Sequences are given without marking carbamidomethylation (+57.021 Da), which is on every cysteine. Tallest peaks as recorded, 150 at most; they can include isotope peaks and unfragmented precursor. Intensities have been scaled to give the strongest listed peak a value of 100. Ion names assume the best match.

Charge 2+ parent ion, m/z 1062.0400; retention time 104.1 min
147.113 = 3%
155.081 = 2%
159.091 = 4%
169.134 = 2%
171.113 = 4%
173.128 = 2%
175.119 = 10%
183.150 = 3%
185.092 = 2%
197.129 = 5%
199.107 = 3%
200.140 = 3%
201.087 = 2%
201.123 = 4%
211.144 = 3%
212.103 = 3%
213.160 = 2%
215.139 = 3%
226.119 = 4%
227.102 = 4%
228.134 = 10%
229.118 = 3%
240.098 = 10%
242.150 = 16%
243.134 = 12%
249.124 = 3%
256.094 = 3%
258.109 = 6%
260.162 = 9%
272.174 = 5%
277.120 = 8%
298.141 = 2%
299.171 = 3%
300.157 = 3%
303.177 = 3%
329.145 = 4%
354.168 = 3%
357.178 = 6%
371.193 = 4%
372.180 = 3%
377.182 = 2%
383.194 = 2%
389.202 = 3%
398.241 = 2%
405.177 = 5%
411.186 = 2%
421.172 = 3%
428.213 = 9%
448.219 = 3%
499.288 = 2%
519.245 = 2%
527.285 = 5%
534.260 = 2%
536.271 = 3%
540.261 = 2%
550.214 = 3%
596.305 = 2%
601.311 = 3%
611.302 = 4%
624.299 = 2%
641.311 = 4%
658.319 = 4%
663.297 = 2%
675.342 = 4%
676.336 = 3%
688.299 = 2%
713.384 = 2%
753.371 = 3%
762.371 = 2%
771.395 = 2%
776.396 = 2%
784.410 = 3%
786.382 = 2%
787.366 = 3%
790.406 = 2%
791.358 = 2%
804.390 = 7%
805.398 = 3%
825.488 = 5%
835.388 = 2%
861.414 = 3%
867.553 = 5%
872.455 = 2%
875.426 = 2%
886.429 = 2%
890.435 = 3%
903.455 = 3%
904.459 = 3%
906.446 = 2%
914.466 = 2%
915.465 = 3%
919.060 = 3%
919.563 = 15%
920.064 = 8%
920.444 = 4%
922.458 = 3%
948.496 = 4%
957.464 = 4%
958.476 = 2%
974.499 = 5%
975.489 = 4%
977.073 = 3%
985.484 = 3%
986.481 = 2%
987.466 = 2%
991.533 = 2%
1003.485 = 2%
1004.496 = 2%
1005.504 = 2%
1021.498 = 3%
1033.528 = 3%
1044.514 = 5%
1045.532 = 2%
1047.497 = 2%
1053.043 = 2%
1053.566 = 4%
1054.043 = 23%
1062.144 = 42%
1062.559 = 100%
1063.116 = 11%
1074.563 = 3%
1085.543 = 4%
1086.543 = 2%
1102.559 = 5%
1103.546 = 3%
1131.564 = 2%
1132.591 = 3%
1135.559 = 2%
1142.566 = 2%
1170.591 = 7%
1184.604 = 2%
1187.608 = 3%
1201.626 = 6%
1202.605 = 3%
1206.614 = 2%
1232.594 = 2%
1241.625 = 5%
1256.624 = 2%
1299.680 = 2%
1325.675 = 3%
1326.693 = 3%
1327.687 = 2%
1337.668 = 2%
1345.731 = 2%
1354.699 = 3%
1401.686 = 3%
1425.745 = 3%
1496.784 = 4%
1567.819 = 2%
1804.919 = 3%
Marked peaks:
a(2): 200.140
b(2): 228.134
y(2)-H2O: 242.150
y(2)-NH3: 243.134
y(2): 260.162
int GLQ: 299.171
int EAV: 300.157
int QEA: 329.145
b(3): 357.178
y(3)-H2O: 371.193
y(3)-NH3: 372.180
int VNY: 377.182
y(3): 389.202
int GLQV: 398.241
int FEQ: 405.177
b(4)-NH3: 411.186
int DSAF: 421.172
b(4): 428.213
int AVNY: 448.219
a(5): 499.288
y(4)-NH3: 519.245
b(5): 527.285
y(4): 536.271
b(6)-NH3: 624.299
y(6)-H2O: 676.336
a(7): 776.396
b(7)-H2O: 786.382
b(7)-NH3: 787.366
y(7)-H2O: 791.358
b(7): 804.390
b(7) iso1: 805.398
b(8): 861.414
y(8): 922.458
b(9)-NH3: 957.464
b(9)-NH3 iso1: 958.476
b(9): 974.499
y(9)-NH3: 1004.496
y(9)-NH3 iso1: 1005.504
precursor-H2O^2+: 1053.043
a(10): 1074.563
b(10)-NH3: 1085.543
b(10)-NH3 iso1: 1086.543
b(10): 1102.559
y(10)-H2O: 1131.564
b(11)-NH3: 1184.604
b(11): 1201.626
Proposed peptides:
#1 VQEAVNYGLQVLDSAFEQL - 99%
Elemental formula: C95H147N23O32
Calculated mass: 2122.0582 Da
Matched intensity: 27%
Cleavages seen: 12 of 18
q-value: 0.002
Measured neutral mass: 2122.065 Da
Stretches of unproven order: V1-Q2, N6-Y7, L12-A15, Q18-L19

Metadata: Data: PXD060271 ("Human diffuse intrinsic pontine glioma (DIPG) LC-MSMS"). In terms of species, the sample is from Homo sapiens. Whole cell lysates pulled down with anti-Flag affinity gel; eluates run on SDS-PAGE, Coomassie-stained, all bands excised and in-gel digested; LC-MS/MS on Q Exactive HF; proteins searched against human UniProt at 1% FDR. The sample: material: cells; extract: anti-Flag immunoprecipitation. The protein sample was treated with trypsin for digestion. Fragment spectra were generated by HCD and measured on Q Exactive HF.